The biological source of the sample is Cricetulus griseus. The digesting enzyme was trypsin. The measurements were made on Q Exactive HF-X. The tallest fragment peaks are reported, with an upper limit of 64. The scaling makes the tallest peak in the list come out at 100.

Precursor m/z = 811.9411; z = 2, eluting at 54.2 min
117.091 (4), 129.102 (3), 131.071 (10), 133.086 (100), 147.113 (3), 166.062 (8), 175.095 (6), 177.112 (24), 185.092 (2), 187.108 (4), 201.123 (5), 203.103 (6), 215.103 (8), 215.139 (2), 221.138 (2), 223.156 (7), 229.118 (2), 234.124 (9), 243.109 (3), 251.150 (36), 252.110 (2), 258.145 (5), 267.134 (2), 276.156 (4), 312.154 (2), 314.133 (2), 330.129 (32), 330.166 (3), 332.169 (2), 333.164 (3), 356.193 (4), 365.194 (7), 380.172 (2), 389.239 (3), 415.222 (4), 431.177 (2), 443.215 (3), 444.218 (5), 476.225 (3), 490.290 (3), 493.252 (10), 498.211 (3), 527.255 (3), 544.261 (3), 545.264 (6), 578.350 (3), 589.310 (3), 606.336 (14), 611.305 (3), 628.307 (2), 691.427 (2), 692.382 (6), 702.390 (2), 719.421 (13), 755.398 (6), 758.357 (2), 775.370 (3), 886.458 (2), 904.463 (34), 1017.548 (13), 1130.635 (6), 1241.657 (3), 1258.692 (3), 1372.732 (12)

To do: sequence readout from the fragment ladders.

Neutral precursor mass: 1621.868 Da, from m/z 811.9411 at charge 2+.

y ions read from the C-terminal end; the starting point is water plus a proton (19.018):
y1 147.113: +128.095 = K
y2 276.156: +129.043 = E
y3 389.239: +113.083 = L/I
y4 490.290: +101.051 = T
y6 692.382: +202.092 = possibly A + M, or C + V, or T + T
y8 904.463: +212.081 = possibly D + P
y9 1017.548: +113.085 = L/I
y10 1130.635: +113.087 = L/I
y11 1258.692: +128.057 = Q
y12 1372.732: +114.040 = N
Mass difference, last y ion to MH+: 250.14 = possibly H + L/I

b series (read from the N-terminus; start 1.007, a proton):
b2 251.150: +250.143 = possibly H + L/I
b3 365.194: +114.044 = N
b4 493.252: +128.058 = Q
b5 606.336: +113.084 = L/I
b6 719.421: +113.085 = L/I

The steps fix <gap 250.143>NQLL<gap 212.081><gap 202.092>TLEK, where a mass stands for residues that they leave open. Leu and Ile weigh the same, so both are written L.

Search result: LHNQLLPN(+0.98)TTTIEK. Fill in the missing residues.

250.143 = LH (calculated 250.143)
212.081 = PN(+0.98) (calculated 212.080)
202.092 = TT (calculated 202.095)
Peptide mass: 1621.868 Da (calculated).

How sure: 98%
Ions assigned: 147.113 [y1], 276.156 [y2], 389.239 [y3], 490.290 [y4], 692.382 [y6], 904.463 [y8], 1017.548 [y9], 1130.635 [y10], 1258.692 [y11], 1372.732 [y12], 755.398 [y13(2+)], 251.150 [b2], 365.194 [b3], 493.252 [b4], 606.336 [b5], 719.421 [b6], 129.102 [y1-H2O], 258.145 [y2-H2O], 886.458 [y8-H2O], 444.218 [y8-NH3(2+)], 1241.657 [y11-NH3], 476.225 [b4-NH3], 589.310 [b5-NH3], 702.390 [b6-NH3], 223.156 [a2], 691.427 [a6], 185.092 [internal TT-H2O], 203.103 [internal TT], 215.139 [internal TI], 243.109 [internal NQ], 252.110 [internal HN], 314.133 [internal PN(+0.98)T], 356.193 [internal NQL]